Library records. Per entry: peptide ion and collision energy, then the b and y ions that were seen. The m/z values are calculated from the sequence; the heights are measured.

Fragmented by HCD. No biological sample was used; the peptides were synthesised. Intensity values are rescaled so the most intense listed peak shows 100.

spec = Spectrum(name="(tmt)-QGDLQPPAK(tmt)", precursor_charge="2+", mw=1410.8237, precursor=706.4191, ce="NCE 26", peakList=[(358.229, 8, "b1"), (376.276, 5, "y1"), (415.250, 2, "b2"), (530.277, 47, "b3"), (544.366, 6, "y3"), (641.418, 100, "y4"), (643.361, 15, "b4"), (769.477, 8, "y5"), (771.420, 79, "b5"), (868.473, 4, "b6"), (882.561, 34, "y6"), (997.588, 2, "y7"), (1036.562, 4, "b8"), (1054.609, 9, "y8")])

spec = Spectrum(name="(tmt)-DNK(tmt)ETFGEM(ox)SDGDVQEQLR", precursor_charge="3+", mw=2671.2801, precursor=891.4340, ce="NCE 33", peakList=[(175.119, 48, "y1"), (288.203, 8, "y2"), (345.197, 37, "b1"), (408.753, 11, "b3²⁺"), (416.262, 29, "y3"), (473.274, 34, "b4²⁺"), (523.798, 35, "b5²⁺"), (545.304, 12, "y4"), (597.332, 22, "b6²⁺"), (625.843, 35, "b7²⁺"), (673.363, 16, "y5"), (690.364, 56, "b8²⁺"), (763.882, 3, "b9²⁺"), (772.431, 100, "y6"), (807.398, 2, "b10²⁺"), (816.498, 3, "b3"), (864.911, 3, "b11²⁺"), (887.458, 8, "y7"), (944.480, 96, "y8"), (950.935, 11, "b13²⁺"), (1000.470, 2, "b14²⁺"), (1046.588, 5, "b5"), (1059.506, 27, "y9"), (1146.539, 31, "y10"), (1193.657, 5, "b6"), (1250.678, 5, "b7"), (1293.574, 1, "y11"), (1379.721, 4, "b8"), (1479.638, 2, "y13")])

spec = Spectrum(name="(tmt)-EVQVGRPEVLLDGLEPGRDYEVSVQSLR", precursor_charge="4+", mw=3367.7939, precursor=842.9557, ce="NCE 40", peakList=[(175.119, 84, "y1"), (288.203, 14, "y2"), (359.213, 32, "b1"), (375.235, 5, "y3"), (449.769, 30, "b6²⁺"), (458.281, 19, "b2"), (503.294, 8, "y4"), (562.817, 22, "b8²⁺"), (586.340, 38, "b3"), (602.362, 5, "y5"), (612.351, 8, "b9²⁺"), (668.893, 14, "b10²⁺"), (685.408, 19, "b4"), (689.394, 24, "y6"), (725.435, 16, "b11²⁺"), (742.430, 22, "b5"), (753.389, 100, "y13²⁺"), (782.948, 73, "b12²⁺"), (788.462, 27, "y7"), (811.459, 70, "b13²⁺"), (861.120, 16, "b21³⁺"), (868.001, 30, "b14²⁺"), (898.531, 8, "b6"), (902.963, 89, "y16²⁺"), (917.505, 19, "y8"), (923.154, 11, "b23³⁺"), (932.523, 35, "b15²⁺"), (960.477, 19, "y17²⁺"), (1004.203, 8, "y27³⁺"), (1017.019, 14, "y18²⁺"), (1065.568, 11, "b27³⁺"), (1073.561, 19, "y19²⁺"), (1080.568, 35, "y9"), (1123.095, 11, "y20²⁺"), (1195.595, 16, "y10"), (1236.142, 16, "y22²⁺")])

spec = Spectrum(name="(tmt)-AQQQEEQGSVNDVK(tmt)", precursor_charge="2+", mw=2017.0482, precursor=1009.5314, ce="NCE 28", peakList=[(301.207, 13, "b1"), (376.276, 42, "y1"), (429.266, 18, "b2"), (475.344, 100, "y2"), (557.324, 16, "b3"), (590.371, 9, "y3"), (685.383, 19, "b4"), (704.414, 20, "y4"), (803.482, 8, "y5"), (814.426, 19, "b5"), (890.514, 9, "y6"), (943.468, 23, "b6"), (947.536, 23, "y7"), (1071.527, 20, "b7"), (1075.594, 15, "y8"), (1128.548, 10, "b8"), (1204.637, 14, "y9"), (1215.580, 6, "b9"), (1314.649, 10, "b10"), (1333.680, 8, "y10"), (1461.738, 10, "y11"), (1543.719, 42, "b12"), (1642.787, 8, "b13")])

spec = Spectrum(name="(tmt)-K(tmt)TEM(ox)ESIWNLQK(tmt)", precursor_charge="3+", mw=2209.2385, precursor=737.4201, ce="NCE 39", peakList=[(252.671, 1, "y2²⁺"), (294.218, 7, "b1²⁺"), (309.213, 1, "y3²⁺"), (344.742, 8, "b2²⁺"), (376.276, 100, "y1"), (409.263, 47, "b3²⁺"), (482.781, 5, "b4²⁺"), (504.334, 88, "y2"), (515.816, 28, "y6²⁺"), (547.302, 29, "b5²⁺"), (559.332, 55, "y7²⁺"), (587.428, 11, "b1"), (590.818, 60, "b6²⁺"), (617.418, 52, "y3"), (647.360, 19, "b7²⁺"), (688.476, 3, "b2"), (731.461, 55, "y4"), (740.400, 3, "b8²⁺"), (797.421, 7, "b9²⁺"), (817.518, 7, "b3"), (917.541, 31, "y5"), (1030.625, 8, "y6"), (1117.657, 9, "y7"), (1180.628, 4, "b6"), (1246.699, 1, "y8"), (1293.712, 1, "b7")])

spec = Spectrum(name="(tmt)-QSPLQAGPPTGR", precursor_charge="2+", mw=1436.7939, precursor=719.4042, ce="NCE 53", peakList=[(175.119, 48, "y1"), (232.140, 17, "y2"), (333.188, 4, "y3"), (358.229, 100, "b1"), (430.241, 10, "y4"), (445.261, 83, "b2"), (497.277, 2, "y10²⁺"), (527.294, 14, "y5"), (542.314, 5, "b3"), (584.315, 10, "y6"), (655.398, 23, "b4"), (783.456, 13, "b5"), (854.493, 3, "b6"), (896.495, 2, "y9"), (911.515, 2, "b7"), (993.548, 2, "y10")])

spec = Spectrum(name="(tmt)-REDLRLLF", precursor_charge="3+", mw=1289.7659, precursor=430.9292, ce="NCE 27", peakList=[(166.086, 38, "y1"), (315.674, 100, "b3²⁺"), (661.440, 38, "y5")])

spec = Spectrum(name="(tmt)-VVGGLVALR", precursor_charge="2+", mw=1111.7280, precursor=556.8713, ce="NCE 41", peakList=[(175.119, 100, "y1"), (288.203, 9, "y2"), (329.239, 51, "b1"), (359.240, 7, "y3"), (428.307, 16, "b2"), (458.309, 5, "y4"), (485.328, 8, "b3"), (542.350, 55, "b4"), (571.393, 3, "y5"), (628.414, 9, "y6"), (655.434, 97, "b5"), (685.436, 24, "y7"), (754.502, 46, "b6"), (784.504, 53, "y8"), (825.540, 28, "b7")])

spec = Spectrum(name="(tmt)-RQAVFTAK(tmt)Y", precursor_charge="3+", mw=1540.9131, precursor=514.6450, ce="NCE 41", peakList=[(182.081, 100, "y1"), (193.639, 13, "b1²⁺"), (257.669, 31, "b2²⁺"), (293.187, 38, "b3²⁺"), (342.721, 23, "b4²⁺"), (386.271, 28, "b1"), (416.256, 28, "b5²⁺"), (466.779, 22, "b6²⁺"), (502.298, 11, "b7²⁺"), (514.330, 17, "b2"), (539.339, 70, "y2"), (585.367, 29, "b3"), (610.376, 55, "y3"), (684.435, 30, "b4"), (711.424, 57, "y4"), (831.504, 10, "b5"), (858.492, 46, "y5"), (932.552, 10, "b6"), (957.561, 11, "y6"), (1003.589, 22, "b7")])

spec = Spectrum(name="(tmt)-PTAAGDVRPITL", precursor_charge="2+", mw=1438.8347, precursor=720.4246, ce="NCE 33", peakList=[(233.150, 3, "y2"), (428.271, 5, "b2"), (443.286, 5, "y4"), (499.285, 21, "b8²⁺"), (570.345, 5, "b4"), (599.388, 1, "y5"), (604.353, 2, "b10²⁺"), (627.366, 1, "b5"), (654.877, 4, "b11²⁺"), (698.456, 100, "y6"), (742.393, 92, "b6"), (841.462, 2, "b7"), (870.504, 2, "y8"), (941.541, 3, "y9"), (1012.579, 2, "y10"), (1113.626, 2, "y11")])

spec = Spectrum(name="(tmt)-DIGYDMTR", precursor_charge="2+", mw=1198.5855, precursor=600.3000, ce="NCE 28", peakList=[(175.119, 34, "y1"), (276.167, 3, "y2"), (345.197, 31, "b1"), (407.207, 100, "y3"), (458.281, 11, "b2"), (522.234, 2, "y4"), (678.366, 8, "b4"), (742.319, 10, "y6"), (793.393, 73, "b5"), (855.403, 18, "y7"), (924.433, 14, "b6"), (1025.481, 9, "b7")])